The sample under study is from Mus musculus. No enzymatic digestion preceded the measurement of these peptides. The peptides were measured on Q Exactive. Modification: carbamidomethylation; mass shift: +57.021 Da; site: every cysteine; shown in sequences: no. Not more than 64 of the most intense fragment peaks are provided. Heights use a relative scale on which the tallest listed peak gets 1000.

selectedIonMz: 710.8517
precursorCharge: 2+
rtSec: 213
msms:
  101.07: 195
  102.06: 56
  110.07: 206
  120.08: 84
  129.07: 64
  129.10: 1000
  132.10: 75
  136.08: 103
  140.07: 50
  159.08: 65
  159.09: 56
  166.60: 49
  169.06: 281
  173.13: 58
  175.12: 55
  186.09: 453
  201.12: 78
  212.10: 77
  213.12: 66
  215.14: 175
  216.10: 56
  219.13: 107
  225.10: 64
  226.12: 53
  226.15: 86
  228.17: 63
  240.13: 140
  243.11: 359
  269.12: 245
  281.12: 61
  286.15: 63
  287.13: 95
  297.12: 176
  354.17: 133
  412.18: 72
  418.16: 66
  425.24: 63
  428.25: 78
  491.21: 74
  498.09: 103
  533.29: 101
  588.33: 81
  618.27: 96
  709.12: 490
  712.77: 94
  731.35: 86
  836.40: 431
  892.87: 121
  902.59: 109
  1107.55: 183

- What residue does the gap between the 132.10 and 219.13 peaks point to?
  Taking the difference yields 87.03, in agreement with serine (S), residue mass 87.03.

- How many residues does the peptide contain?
  Peptide length = 15 residues.

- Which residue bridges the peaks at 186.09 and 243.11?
  The distance between the peaks is 57.02, which fits the residue mass of glycine (G), 57.02.

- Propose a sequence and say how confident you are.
  GQGAGTLSTDKGESL, 0.99

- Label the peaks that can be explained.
  101.07 [imm Q]; 102.06 [imm E]; 132.10 [y1]; 169.06 [b2-NH3]; 186.09 [b2]; 201.12 [y2-H2O]; 219.13 [y2]; 243.11 [b3]; 287.13 [GAGT internal]; 297.12 [b4-NH3]; 533.29 [y5]; 731.35 [y7-H2O]; 836.40 [y8]; 1107.55 [y11]

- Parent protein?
  Cysteine and glycine-rich protein 1 (Csrp1, P97315), residues 74 to 88.

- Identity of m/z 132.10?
  Peak m/z 132.10 -> y1: the last residue (L), charge 1+.

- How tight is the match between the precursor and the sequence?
  Error in ppm: +3.3 (calculated m/z 710.8494).

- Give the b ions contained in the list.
  b2 and b3.